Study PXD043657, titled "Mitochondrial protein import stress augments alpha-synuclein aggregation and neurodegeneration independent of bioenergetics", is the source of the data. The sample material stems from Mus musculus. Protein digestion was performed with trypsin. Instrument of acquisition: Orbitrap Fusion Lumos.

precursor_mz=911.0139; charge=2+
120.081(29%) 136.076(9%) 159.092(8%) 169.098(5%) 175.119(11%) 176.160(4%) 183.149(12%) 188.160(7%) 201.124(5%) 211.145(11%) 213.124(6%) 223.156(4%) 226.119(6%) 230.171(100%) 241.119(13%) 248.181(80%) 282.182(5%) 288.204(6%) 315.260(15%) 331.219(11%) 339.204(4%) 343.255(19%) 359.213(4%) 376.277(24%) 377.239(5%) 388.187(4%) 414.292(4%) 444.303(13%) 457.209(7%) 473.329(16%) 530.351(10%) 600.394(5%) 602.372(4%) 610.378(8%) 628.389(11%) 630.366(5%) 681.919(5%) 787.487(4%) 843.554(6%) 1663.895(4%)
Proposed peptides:
#1 [TMT6plex]-ITGEMVLSFPAGITR | 0.90
Theoretical neutral mass: 1820.0069 Da
Precursor error: +3.5 ppm
Share of listed intensity explained: 43%
Bonds covered: 4 of 14
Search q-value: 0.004
From protein: SH3-containing GRB2-like protein 3-interacting protein 1 (Sgip1, Q8VD37)
Position in protein: 564-578
Organism: Mus musculus
Precursor neutral mass: 1820.013 Da
Order not fixed by the main ion series: G3-E4, M5-T14
Marked peaks: y1 at 175.119; b1 at 343.255; b2 at 444.303; b4 at 630.366; a1 at 315.260; a3 at 473.329; a4 at 602.372; int. PAG at 226.119; int. PAGI at 339.204; Imm-F at 120.081; tag ion at 230.171